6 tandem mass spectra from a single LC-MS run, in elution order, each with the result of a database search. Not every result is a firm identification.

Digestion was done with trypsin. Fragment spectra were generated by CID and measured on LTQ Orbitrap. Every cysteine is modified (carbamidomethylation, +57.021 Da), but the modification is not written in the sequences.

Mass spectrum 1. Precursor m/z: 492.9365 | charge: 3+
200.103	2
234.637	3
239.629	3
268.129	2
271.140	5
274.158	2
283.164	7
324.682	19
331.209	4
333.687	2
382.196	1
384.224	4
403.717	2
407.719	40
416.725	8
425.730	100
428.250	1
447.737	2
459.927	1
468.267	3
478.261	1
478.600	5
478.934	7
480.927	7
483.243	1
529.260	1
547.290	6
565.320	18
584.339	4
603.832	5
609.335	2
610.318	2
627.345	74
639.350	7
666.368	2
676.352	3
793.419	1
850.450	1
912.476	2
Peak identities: [(331.209, "y3 +GVR"), (468.267, "y4 +H"), (234.637, "y4²⁺"), (565.320, "y5 +P"), (283.164, "y5²⁺"), (666.368, "y6 +T"), (333.687, "y6²⁺"), (850.450, "y8 +PS"), (425.730, "y8²⁺"), (483.243, "y9²⁺ +D"), (547.290, "y10²⁺ +K"), (603.832, "y11²⁺ +I"), (639.350, "y12²⁺ +A"), (200.103, "b2 +[Carbamyl]-GV"), (271.140, "b3 +A"), (384.224, "b4 +I"), (627.345, "b6 +KD"), (912.476, "b9 +PST"), (324.682, "y6-H2O²⁺"), (416.725, "y8-H2O²⁺"), (609.335, "b6-H2O"), (610.318, "b6-NH3"), (793.419, "b8-H2O"), (447.737, "b9-H2O²⁺"), (428.250, "int AIKD")]
Best candidate: [Carbamyl]-GVAIKDPSTPHGVR, 0.85
Calculated mass: 1475.7845 Da
Mass error: +2.2 ppm
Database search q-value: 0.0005
Residues whose order the peaks leave open: G1-V2, P7-S8, G12-R14

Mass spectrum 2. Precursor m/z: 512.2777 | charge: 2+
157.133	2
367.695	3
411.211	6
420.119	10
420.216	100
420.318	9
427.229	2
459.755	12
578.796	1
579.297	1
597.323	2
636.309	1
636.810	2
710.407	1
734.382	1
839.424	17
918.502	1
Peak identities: [(427.229, "y4"), (839.424, "y8"), (420.216, "y8²⁺"), (597.323, "b6"), (710.407, "b7 +L"), (918.502, "b9 +AH"), (459.755, "b9²⁺"), (411.211, "y8-H2O²⁺"), (157.133, "a2")]
Best candidate: AIPSEVLAHS, 0.80

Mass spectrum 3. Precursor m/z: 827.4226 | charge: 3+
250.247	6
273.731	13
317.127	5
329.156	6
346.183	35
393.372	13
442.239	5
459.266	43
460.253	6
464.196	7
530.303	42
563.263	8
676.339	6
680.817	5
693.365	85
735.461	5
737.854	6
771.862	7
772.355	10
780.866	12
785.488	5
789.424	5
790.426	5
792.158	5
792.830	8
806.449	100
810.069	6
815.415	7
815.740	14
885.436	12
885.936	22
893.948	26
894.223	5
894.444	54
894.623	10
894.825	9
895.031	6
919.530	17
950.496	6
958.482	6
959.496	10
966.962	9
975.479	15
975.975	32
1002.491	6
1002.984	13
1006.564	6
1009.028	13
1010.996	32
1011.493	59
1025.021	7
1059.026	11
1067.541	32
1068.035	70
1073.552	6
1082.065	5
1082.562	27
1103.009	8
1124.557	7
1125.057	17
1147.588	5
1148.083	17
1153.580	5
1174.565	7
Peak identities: [(346.183, "y3 +NGR"), (459.266, "y4 +L"), (530.303, "y5 +A"), (693.365, "y6 +Y"), (806.449, "y7 +I"), (919.530, "y8 +I"), (1006.564, "y9 +S"), (959.496, "y17²⁺"), (1009.028, "y18²⁺ +V"), (1082.562, "y19²⁺ +F"), (1148.083, "y20²⁺ +M"), (317.127, "b3 +NAM"), (464.196, "b4 +F"), (563.263, "b5 +V"), (1174.565, "b10"), (680.817, "b12²⁺ +N[Deamidated]A"), (894.444, "b16²⁺"), (975.975, "b17²⁺ +Y"), (1011.493, "b18²⁺ +A"), (1068.035, "b19²⁺ +L"), (1125.057, "b20²⁺ +N"), (329.156, "y3-NH3"), (442.239, "y4-NH3"), (676.339, "y6-NH3"), (789.424, "y7-NH3"), (950.496, "y17-H2O²⁺"), (1073.552, "y19-H2O²⁺"), (772.355, "b14-H2O²⁺"), (885.436, "b16-H2O²⁺"), (885.936, "b16-NH3²⁺"), (966.962, "b17-H2O²⁺"), (1002.491, "b18-H2O²⁺"), (1002.984, "b18-NH3²⁺"), (1059.026, "b19-H2O²⁺")]
Best candidate: NAMFVPHYTLN[Deamidated]ANSIIYALNGR, 0.80; NAMFVPHYTLNAN[Deamidated]SIIYALNGR, 0.05
Too few site-determining ions to place the modification firmly.

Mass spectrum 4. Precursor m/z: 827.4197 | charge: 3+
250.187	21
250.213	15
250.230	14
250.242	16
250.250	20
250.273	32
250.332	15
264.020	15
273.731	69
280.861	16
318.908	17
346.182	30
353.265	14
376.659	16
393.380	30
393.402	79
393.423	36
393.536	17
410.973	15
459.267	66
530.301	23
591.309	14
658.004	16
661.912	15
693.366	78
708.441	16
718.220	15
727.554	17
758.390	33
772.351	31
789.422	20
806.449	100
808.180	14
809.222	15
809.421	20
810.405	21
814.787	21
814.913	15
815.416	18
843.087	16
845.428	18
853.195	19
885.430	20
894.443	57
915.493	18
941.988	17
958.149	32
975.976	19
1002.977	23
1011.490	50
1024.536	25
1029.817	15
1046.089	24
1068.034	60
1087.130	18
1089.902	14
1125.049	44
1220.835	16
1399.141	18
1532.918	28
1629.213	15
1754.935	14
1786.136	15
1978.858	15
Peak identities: [(346.182, "y3 +NGR"), (459.267, "y4 +L"), (530.301, "y5 +A"), (693.366, "y6 +Y"), (806.449, "y7 +I"), (894.443, "b16²⁺"), (975.976, "b17²⁺ +Y"), (1011.490, "b18²⁺ +A"), (1068.034, "b19²⁺ +L"), (1125.049, "b20²⁺ +N"), (789.422, "y7-NH3"), (772.351, "b14-H2O²⁺"), (885.430, "b16-H2O²⁺"), (1002.977, "b18-NH3²⁺")]
Best candidate: N[Deamidated]AMFVPHYTLNANSIIYALNGR, 0.40; NAMFVPHYTLN[Deamidated]ANSIIYALNGR, 0.25; NAMFVPHYTLNAN[Deamidated]SIIYALNGR, 0.10
Too few site-determining ions to place the modification firmly.

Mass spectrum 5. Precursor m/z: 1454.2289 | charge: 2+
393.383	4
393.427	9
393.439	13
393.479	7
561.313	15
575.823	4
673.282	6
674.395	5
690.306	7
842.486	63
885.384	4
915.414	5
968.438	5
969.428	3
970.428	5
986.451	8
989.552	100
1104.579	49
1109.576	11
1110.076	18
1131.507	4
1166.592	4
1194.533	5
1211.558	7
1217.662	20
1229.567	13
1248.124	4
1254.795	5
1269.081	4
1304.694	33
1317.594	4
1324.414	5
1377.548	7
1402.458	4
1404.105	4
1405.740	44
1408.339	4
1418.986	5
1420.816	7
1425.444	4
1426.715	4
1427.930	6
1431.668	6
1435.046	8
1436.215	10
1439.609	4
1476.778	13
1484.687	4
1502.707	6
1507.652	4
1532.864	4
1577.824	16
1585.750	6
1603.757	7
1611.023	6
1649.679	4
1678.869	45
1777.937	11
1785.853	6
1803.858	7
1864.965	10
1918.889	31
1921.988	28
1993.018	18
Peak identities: [(561.313, "y4"), (674.395, "y5 +L"), (842.486, "y7 +PA"), (989.552, "y8 +F"), (1104.579, "y9 +D"), (1217.662, "y10 +L"), (1304.694, "y11 +S"), (1405.740, "y12 +T"), (1476.778, "y13 +A"), (1577.824, "y14 +T"), (1678.869, "y15 +T"), (1777.937, "y16 +V"), (1864.965, "y17 +S"), (1921.988, "y18 +G"), (1993.018, "y19 +A"), (1109.576, "y21²⁺ +PQ"), (1166.592, "y22²⁺ +N"), (1248.124, "y23²⁺ +Y"), (690.306, "b6"), (915.414, "b8 +PQ"), (986.451, "b9 +A"), (1229.567, "b12 +GSV"), (1431.668, "b14 +TT"), (1502.707, "b15 +A"), (1603.757, "b16 +T"), (1803.858, "b18 +SL"), (1918.889, "b19 +D"), (673.282, "b6-NH3"), (968.438, "b9-H2O"), (969.428, "b9-NH3"), (1211.558, "b12-H2O"), (1484.687, "b15-H2O"), (1585.750, "b16-H2O"), (1785.853, "b18-H2O"), (1110.076, "y21²⁺ M+1")]
Best candidate: SPDIYNPQAGSVTTATSLDFPALSWLR, 0.99
Calculated mass: 2906.4450 Da
Mass error: -0.6 ppm
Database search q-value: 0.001
Residues whose order the peaks leave open: S1-I4, P7-Q8, P21-A22, S24-R27

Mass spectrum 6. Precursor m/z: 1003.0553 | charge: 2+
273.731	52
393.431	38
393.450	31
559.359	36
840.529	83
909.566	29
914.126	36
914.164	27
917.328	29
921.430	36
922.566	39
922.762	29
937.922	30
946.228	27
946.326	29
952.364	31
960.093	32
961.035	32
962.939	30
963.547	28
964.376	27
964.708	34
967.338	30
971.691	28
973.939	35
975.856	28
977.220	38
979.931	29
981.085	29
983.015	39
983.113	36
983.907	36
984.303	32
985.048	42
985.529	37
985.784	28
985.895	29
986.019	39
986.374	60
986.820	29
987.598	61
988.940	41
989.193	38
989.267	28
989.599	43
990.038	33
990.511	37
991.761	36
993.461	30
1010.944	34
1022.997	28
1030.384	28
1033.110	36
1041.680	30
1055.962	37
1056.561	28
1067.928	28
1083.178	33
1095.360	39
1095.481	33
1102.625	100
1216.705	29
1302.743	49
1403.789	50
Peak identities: [(559.359, "y4"), (840.529, "y7 +PAL"), (987.598, "y8 +F"), (1102.625, "y9 +D"), (1302.743, "y11 +SL"), (1403.789, "y12 +T")]
Best candidate: AGSITTATSLDFPALWLLK, 0.90
Calculated mass: 2004.0932 Da
Mass error: +1.4 ppm
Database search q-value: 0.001
Residues whose order the peaks leave open: A1-A7, S9-L10, P13-L15, W16-K19